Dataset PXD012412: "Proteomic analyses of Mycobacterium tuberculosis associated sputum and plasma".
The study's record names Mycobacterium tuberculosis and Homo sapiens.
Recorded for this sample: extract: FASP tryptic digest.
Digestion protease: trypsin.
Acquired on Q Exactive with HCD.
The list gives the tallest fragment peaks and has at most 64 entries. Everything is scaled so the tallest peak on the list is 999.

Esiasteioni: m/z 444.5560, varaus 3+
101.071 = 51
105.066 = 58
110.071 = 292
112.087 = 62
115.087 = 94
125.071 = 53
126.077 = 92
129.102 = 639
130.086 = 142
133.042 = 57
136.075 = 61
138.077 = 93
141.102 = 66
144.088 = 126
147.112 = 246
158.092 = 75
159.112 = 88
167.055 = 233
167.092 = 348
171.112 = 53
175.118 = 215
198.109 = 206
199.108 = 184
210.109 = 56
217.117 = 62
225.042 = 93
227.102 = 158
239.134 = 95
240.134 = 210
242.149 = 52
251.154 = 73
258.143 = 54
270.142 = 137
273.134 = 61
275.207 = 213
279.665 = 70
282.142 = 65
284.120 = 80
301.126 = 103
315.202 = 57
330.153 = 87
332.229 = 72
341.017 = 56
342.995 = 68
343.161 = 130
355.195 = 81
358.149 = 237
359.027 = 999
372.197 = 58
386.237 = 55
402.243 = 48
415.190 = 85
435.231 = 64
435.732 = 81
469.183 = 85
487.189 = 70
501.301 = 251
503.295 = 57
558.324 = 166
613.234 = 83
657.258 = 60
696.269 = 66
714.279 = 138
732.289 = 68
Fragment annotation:
147.112 y1 +K
275.207 y2 +K
501.301 y4 +PE
251.154 y4^2
358.149 b2 +H(+57.02)Y
487.189 b3 +E
732.289 b6 +GST
129.102 y1-18
130.086 y1-17
386.237 y3-18
242.149 y4-18^2
469.183 b3-18
613.234 b5-18
714.279 b6-18
167.092 a1
330.153 a2
355.195 PEK internal
110.071 immonium H
136.075 immonium Y
Putative peptide: H(+57.02)YEGSTVPEKK (low, 55%) / (+57.02)-HYEGSTVPEKK (very low, 15%) / none of these (very low, 30%)
The peaks do not settle the modification site.